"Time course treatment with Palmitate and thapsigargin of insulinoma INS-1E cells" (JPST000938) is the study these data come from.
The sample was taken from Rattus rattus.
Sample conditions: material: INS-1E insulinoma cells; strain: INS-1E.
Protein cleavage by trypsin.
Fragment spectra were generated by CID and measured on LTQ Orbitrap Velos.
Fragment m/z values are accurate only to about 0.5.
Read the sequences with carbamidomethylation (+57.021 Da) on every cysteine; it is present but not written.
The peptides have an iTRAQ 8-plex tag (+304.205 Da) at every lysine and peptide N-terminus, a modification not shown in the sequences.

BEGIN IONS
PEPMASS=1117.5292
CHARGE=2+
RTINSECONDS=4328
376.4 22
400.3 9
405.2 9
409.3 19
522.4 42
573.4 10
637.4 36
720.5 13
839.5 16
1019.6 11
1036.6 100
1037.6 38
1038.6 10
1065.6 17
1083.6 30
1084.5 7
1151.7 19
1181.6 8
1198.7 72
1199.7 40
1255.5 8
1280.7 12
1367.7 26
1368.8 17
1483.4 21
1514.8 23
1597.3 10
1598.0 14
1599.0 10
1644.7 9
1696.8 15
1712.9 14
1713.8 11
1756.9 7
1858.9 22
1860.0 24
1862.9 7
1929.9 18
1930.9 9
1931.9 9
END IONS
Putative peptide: ASQEFSEDGNLDDIFSR
Reliability: very strong
Could also be: -
PTMs: only the fixed ones
Elemental formula: C88[13C]7H144N25[15N]O36
Monoisotopic mass: 2233.0442 Da
Precursor error: -0.1 ppm
Matched intensity: 84%
Bond coverage: 10 of 16
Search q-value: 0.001
Measured neutral mass: 2233.044 Da
Peak annotations: 376.4 = b1+ | 409.3 = y3+ | 522.4 = y4+ | 573.4 = b3-H2O+ | 637.4 = y5+ | 720.5 = b4+ | 839.5 = a5+ | 1019.6 = y9-NH3+ | 1036.6 = y9+ | 1037.6 = y9+ 13C | 1065.6 = b7-H2O+ | 1083.6 = b7+ | 1084.5 = b7+ 13C | 1151.7 = y10+ | 1181.6 = b8-NH3+ | 1198.7 = b8+ | 1199.7 = b8+ 13C | 1255.5 = b9+ | 1280.7 = y11+ | 1367.7 = y12+ | 1368.8 = y12+ 13C | 1514.8 = y13+ | 1598.0 = b12+ | 1599.0 = b12+ 13C | 1712.9 = b13+ | 1713.8 = b13+ 13C | 1858.9 = y16+ | 1860.0 = y16+ 13C